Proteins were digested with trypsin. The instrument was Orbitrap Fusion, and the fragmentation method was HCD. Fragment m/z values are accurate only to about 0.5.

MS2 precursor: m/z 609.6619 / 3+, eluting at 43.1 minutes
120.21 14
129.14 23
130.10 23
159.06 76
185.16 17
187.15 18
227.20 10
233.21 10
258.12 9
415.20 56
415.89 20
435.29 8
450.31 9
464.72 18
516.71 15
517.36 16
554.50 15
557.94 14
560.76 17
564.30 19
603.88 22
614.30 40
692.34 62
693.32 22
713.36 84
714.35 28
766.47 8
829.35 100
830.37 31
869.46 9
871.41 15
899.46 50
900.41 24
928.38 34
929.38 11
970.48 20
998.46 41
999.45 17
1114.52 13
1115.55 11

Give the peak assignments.
829.35  y(6)
713.36  b(7)
159.06  imm(W)
692.34  y(5)
415.20  y(6)++
899.46  b(8)
998.46  b(9)
614.30  b(6)
928.38  y(7)
830.37  y(6) isotope
714.35  b(7) isotope
900.41  b(8) isotope
603.88  parent-H2O+++
693.32  y(5) isotope
564.30  y(4)
464.72  y(7)++
999.45  b(9) isotope
557.94  y(8)++
1114.52  y(8)
1115.55  y(8) isotope
929.38  y(7) isotope
450.31  b(8)++
435.29  y(3)

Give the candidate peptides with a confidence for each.
  SRVEAAVWVHQERIF - 0.99

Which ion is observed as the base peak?
mz=829.35; ion=y(6); description=the last 6 residues (HQERIF), charge 1+

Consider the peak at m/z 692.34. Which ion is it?
m/z 692.34 = y(5); the last 5 residues (QERIF), charge 1+.

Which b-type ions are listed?
b6, b7, b8 and b9.

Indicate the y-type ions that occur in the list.
y3, y4, y5, y6, y7 and y8.